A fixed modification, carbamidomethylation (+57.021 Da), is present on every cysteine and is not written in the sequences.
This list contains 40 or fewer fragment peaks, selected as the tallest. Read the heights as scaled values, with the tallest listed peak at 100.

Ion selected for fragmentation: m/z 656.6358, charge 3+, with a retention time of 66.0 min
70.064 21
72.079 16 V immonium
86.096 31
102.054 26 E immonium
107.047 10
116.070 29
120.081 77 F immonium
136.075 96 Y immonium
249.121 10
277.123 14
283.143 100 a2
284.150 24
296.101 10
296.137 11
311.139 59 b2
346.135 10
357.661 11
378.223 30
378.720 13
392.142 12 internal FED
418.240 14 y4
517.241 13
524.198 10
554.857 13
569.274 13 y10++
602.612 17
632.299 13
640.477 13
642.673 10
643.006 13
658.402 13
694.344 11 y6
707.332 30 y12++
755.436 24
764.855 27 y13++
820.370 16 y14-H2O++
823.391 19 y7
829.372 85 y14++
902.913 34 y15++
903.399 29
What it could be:
1. YFEDFEEGKEFESVGR, probable
Modifications: none
Calculated mass: 1966.8585 Da
Error: +13.7 ppm
Matched intensity: 62%
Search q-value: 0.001
Termini: one end was not made by the enzyme
Order taken from the database: F5-E6, E7-K9, F11-E12, S13-R16

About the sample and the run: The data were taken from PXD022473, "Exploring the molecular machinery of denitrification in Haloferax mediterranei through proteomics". The sample was sourced from Haloferax mediterranei ATCC 33500. The sample: strain: R-4 (ATCC 33500); material: membrane fraction (detergent micelles); genotype: wild type; treatment: anaerobic with 50 mM nitrate (denitrifying); time: 6 days anaerobic incubation; medium: 20% salt water with 0.5% yeast extract; extract: Triton X-100 solubilised membrane proteins; method: reversed-phase peptide LC, positive ESI QTOF, Auto MS/MS. Proteins were proteolysed with trypsin. Note that fragmentation was by CID.